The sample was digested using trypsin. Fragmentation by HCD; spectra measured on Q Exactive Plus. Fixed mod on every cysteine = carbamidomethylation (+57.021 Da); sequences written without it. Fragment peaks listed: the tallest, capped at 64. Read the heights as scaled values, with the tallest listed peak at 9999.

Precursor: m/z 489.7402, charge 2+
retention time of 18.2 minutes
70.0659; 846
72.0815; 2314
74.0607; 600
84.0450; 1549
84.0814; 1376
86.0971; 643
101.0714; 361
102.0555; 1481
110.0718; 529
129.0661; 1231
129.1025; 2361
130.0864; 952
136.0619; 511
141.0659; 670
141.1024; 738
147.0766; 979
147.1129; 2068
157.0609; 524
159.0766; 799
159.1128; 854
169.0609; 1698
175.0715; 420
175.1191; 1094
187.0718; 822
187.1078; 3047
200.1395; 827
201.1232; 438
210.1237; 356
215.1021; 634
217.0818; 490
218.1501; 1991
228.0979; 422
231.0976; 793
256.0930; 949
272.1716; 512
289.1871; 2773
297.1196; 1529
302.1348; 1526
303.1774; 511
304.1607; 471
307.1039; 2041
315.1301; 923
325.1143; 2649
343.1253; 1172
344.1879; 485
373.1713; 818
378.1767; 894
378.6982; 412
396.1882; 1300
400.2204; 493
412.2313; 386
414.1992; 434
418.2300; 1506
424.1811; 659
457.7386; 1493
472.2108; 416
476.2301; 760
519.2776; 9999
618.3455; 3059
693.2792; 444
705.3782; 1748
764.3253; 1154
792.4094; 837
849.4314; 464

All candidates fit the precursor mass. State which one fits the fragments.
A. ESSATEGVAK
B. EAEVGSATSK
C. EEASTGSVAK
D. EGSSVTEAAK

D, that is, EGSSVTEAAK.

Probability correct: 0.99
Peak assignments: y_1 = 147.1129 | y_2 = 218.1501 | y_3 = 289.1871 | y_4 = 418.2300 | y_5 = 519.2776 | y_6 = 618.3455 | y_7 = 705.3782 | y_8 = 792.4094 | y_9 = 849.4314 | b_2 = 187.0718 | y_1-H2O = 129.1025 | y_1-NH3 = 130.0864 | y_2-H2O = 200.1395 | y_2-NH3 = 201.1232 | y_4-H2O = 400.2204 | y_7-H2O^2 = 344.1879 | b_2-H2O = 169.0609 | b_3-H2O = 256.0930 | b_4-H2O = 343.1253 | a_1 = 102.0555 | a_2 = 159.0766 | int(SS-CO) = 147.0766 | int(SS-H2O) = 157.0609 | int(SV-CO) = 159.1128 | int(SS) = 175.0715 | int(SV) = 187.1078 | int(TE) = 231.0976 | int(TEA) = 302.1348 | int(TEAA) = 373.1713 | imm(V) = 72.0815 | imm(T) = 74.0607 | imm(E-H2O) = 84.0450 | imm(K-NH3) = 84.0814